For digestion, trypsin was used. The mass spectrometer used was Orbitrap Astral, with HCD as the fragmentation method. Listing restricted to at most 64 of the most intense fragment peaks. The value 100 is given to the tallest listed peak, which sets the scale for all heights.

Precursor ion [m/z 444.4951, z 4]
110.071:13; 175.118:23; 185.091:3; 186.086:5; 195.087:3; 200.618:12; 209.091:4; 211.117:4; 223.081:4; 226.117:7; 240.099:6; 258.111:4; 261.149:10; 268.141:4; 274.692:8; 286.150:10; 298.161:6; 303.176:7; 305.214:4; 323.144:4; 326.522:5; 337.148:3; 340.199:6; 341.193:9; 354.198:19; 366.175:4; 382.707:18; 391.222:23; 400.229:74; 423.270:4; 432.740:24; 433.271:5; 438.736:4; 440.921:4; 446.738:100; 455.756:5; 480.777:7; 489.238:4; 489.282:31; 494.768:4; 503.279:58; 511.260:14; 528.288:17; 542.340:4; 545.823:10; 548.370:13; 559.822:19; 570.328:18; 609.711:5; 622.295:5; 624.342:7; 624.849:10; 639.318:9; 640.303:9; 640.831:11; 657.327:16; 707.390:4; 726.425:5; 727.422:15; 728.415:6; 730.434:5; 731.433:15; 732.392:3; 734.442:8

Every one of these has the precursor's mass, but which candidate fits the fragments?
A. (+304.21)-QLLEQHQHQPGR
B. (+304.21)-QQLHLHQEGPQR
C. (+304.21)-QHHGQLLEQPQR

C, i.e. (+304.21)-QHHGQLLEQPQR. Matches (b and y ions) = 2 for A, 5 for B and 16 for C.

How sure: 99%
Ions assigned: y1 (175.118) | y2 (303.176) | y3 (400.229) | y3(2+) (200.618) | y4 (528.288) | y5 (657.327) | b1 (433.271) | b2 (570.328) | b3 (707.390) | b3(2+) (354.198) | b4(2+) (382.707) | b5(2+) (446.738) | b5(3+) (298.161) | b6(2+) (503.279) | b7(2+) (559.822) | b8(2+) (624.342) | y2-17 (286.150) | y4-17 (511.260) | y5-18 (639.318) | y5-17 (640.303) | b6-17(2+) (494.768) | a2 (542.340) | internal GQ (186.086) | internal HG (195.087) | internal QP (226.117) | internal HGQ (323.144) | imm. H (110.071) | intact tag (305.214)